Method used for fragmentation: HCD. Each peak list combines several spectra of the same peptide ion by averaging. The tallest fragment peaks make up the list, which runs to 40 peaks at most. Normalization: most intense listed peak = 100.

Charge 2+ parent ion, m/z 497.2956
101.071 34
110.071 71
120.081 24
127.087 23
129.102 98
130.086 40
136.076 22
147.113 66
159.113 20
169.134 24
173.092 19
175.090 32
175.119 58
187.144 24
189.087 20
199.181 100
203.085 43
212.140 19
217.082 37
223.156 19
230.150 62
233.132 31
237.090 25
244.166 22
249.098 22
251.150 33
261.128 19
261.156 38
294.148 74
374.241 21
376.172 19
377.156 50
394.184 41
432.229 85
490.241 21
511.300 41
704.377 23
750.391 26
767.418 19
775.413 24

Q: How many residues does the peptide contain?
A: 8 residues long.

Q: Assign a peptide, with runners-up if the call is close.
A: LLQQHLNK, probability 0.99

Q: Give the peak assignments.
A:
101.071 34 immonium Q
110.071 71 immonium H
120.081 24 ?
127.087 23 ?
129.102 98 y1-H2O
130.086 40 y1-NH3
136.076 22 ?
147.113 66 y1
159.113 20 ?
169.134 24 ?
173.092 19 ?
175.090 32 ?
175.119 58 ?
187.144 24 ?
189.087 20 ?
199.181 100 a2
203.085 43 ?
212.140 19 ?
217.082 37 ?
223.156 19 ?
230.150 62 ?
233.132 31 ?
237.090 25 ?
244.166 22 ?
249.098 22 ?
251.150 33 ?
261.128 19 ?
261.156 38 y2
294.148 74 ?
374.241 21 y3
376.172 19 ?
377.156 50 ?
394.184 41 int(QQH)
432.229 85 ?
490.241 21 ?
511.300 41 y4
704.377 23 ?
750.391 26 y6-NH3
767.418 19 y6
775.413 24 ?